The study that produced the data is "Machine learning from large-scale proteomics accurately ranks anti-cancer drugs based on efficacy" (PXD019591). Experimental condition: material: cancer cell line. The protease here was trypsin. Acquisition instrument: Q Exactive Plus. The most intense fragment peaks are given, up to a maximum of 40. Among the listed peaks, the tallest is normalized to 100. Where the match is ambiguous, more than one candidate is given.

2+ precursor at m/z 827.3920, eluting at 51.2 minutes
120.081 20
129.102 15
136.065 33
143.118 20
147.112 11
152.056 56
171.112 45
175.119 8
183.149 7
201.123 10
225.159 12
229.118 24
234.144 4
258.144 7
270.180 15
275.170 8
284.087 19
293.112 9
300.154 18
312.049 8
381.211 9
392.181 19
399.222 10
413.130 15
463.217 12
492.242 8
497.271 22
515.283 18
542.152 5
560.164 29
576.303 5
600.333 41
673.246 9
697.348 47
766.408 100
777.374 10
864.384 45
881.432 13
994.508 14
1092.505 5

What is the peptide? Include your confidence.
VAVEYLDPS(ph)PEVQK [very high, 99%]

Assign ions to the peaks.
m/z 766.41: y7-98
m/z 171.11: b2
m/z 864.38: y7
m/z 600.33: y5
m/z 229.12: internal-VE
m/z 143.12: a2
m/z 392.18: internal-VEY
m/z 300.15: internal-AVE
m/z 129.10: y1-18
m/z 270.18: b3
m/z 994.51: y9-98
m/z 881.43: y8-98
m/z 463.22: internal-AVEY
m/z 147.11: y1
m/z 201.12: internal-VE-28
m/z 399.22: b4
m/z 293.11: internal-EY
m/z 381.21: b4-18
m/z 275.17: y2
m/z 258.14: y2-17